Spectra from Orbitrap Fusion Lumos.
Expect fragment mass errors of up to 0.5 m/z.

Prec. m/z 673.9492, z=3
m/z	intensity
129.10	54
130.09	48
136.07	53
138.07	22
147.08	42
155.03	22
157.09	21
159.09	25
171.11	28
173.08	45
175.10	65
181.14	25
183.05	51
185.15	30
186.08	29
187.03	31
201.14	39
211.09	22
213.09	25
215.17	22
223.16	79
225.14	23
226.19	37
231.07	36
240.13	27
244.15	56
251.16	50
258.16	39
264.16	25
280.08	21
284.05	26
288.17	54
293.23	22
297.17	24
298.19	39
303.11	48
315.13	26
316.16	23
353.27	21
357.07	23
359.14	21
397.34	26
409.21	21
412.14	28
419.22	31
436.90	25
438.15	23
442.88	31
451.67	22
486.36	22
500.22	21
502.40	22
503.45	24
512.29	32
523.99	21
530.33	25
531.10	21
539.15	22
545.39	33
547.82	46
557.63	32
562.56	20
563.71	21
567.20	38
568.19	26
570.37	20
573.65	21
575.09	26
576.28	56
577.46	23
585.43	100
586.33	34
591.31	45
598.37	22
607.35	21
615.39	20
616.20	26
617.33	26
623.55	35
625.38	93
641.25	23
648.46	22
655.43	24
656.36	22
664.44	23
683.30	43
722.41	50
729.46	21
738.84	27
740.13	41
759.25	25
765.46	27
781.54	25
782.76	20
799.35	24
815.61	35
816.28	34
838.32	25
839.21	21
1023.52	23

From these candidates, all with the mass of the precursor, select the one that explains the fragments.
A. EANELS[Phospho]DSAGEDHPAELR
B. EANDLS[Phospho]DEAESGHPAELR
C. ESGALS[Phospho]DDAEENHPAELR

Pick A, EANELS[Phospho]DSAGEDHPAELR. Ion matches (b and y): 16 for A, 11 for B and 13 for C.

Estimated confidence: secure
Peaks accounted for: y1-H2O 157.09, a2 173.08, y1 175.10, b2-H2O 183.05, b2 201.14, y2 288.17, y5++ 293.23, b3-H2O 297.17, b3 315.13, y9++ 512.29, y10++ 547.82, y5 585.43, y5 iso1 586.33, y11++ 591.31, y6 722.41, y9 1023.52